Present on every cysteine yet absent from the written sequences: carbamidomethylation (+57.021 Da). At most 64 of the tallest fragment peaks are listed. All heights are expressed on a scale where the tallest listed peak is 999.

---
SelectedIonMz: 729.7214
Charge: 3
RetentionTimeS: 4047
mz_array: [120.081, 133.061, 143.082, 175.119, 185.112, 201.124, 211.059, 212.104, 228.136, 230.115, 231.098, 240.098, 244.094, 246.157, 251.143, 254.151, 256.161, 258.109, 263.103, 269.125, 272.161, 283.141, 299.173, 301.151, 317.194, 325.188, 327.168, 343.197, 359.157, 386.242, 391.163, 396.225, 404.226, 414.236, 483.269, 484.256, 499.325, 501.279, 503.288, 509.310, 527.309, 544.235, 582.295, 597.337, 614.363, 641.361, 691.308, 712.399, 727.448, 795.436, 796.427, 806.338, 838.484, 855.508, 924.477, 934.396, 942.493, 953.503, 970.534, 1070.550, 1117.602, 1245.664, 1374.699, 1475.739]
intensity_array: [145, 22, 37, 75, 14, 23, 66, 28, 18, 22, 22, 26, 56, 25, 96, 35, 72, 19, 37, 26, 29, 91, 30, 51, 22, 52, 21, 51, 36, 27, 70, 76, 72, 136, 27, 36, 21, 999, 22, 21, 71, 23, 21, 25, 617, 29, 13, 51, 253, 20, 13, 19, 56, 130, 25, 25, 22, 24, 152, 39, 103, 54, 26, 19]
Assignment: AAISAINATEQFDQILPSAAR (firm)
Modified residues: none
Calculated mass: 2186.1331 Da
Precursor mass error: +4.2 ppm
Share of listed intensity explained: 88%
Backbone bonds with an ion: 17 of 20
Protein match: DUF2059 domain-containing protein (BruAb1_1016, Q57DB8)
Protein positions: 41-61
Species: Brucella abortus
Observed mass: 2186.142 Da
Residues whose order the peaks leave open: I3-S4, I6-N7
Ions assigned: 120.081: imm F, 143.082: b2, 175.119: y1, 201.124: internal-IS, 212.104: internal-SAA-H2O, 228.136: internal-IN, 230.115: internal-SAA, 231.098: internal-TE, 240.098: internal-EQ-H2O, 244.094: internal-DQ, 246.157: y2, 251.143: y5^2, 254.151: internal-AIS-H2O, 258.109: internal-EQ, 263.103: internal-FD, 272.161: internal-AIS, 299.173: y6-NH3^2, 317.194: y3, 325.188: b4-H2O, 327.168: internal-PSAA, 343.197: b4, 359.157: internal-TEQ, 386.242: a5, 391.163: internal-QFD, 396.225: b5-H2O, 404.226: y4, 414.236: b5, 483.269: y5-H2O, 484.256: y5-NH3, 501.279: y5, 509.310: b6-H2O, 597.337: y6-NH3, 614.363: y6, 641.361: b7, 712.399: b8, 727.448: y7, 795.436: b9-H2O, 796.427: b9-NH3, 838.484: y8-NH3, 855.508: y8, 924.477: b10-H2O, 942.493: b10, 953.503: y9-NH3, 970.534: y9, 1070.550: b11, 1117.602: y10, 1245.664: y11, 1374.699: y12, 1475.739: y13

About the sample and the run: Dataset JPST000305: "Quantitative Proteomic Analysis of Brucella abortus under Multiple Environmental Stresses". Species: Brucella abortus. Protease for the digest: trypsin. Which instrument? Q Exactive.